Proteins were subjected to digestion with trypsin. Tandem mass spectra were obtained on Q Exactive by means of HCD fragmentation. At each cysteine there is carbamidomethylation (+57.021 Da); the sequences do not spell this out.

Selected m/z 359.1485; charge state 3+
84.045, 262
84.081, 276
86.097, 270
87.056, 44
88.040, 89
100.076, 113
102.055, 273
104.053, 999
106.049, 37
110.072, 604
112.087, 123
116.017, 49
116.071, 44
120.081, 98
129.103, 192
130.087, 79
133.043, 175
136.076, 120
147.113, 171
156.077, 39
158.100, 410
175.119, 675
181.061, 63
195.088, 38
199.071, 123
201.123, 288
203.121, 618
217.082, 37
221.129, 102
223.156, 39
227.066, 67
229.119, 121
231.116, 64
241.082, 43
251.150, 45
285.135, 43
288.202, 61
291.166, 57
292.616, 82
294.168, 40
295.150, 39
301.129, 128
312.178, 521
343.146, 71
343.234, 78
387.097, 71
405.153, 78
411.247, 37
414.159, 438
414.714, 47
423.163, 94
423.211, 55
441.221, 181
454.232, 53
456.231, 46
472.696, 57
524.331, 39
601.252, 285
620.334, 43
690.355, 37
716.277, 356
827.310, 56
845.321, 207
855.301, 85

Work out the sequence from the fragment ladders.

Precursor (3+) at m/z 359.1485: neutral mass 1074.424 Da.

Beginning at water plus a proton (19.018), read the y ions from the C-terminus:
y1 175.119: +156.101 = R
y2 312.178: +137.059 = H
y3 441.221: +129.043 = E
y4 601.252: +160.031 = C(+57.02)
y5 716.277: +115.025 = D
y6 845.321: +129.044 = E
Subtracting the last y ion from MH+: 230.11 = a gap consistent with E + T, or M + V

Reading, N- to C-terminus: (230.11 Da)EDCEHR (unresolved stretches are given as masses).

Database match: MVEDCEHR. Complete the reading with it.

230.11: MV, 230.109 by calculation
Total: 1074.422 Da calculated, 1074.424 Da from the precursor.

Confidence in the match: 99%
Assigned peaks: 104.053: imm(M); 175.119: y1+; 203.121: a2+; 110.072: imm(H); 312.178: y2+; 414.159: y6-H2O++; 716.277: y5+; 201.123: internal VE-CO; 601.252: y4+; 102.055: imm(E); 84.045: imm(E-H2O); 845.321: y6+; 441.221: y3+; 133.043: imm(C(cam)); 301.129: y4++; 112.087: imm(R-NH3); 229.119: internal VE; 423.163: y6++; 88.040: imm(D); 292.616: y4-NH3++; 231.116: b2+; 472.696: y7++; 827.310: y6-H2O+; 423.211: y3-H2O+; 294.168: y2-H2O+; 295.150: y2-NH3+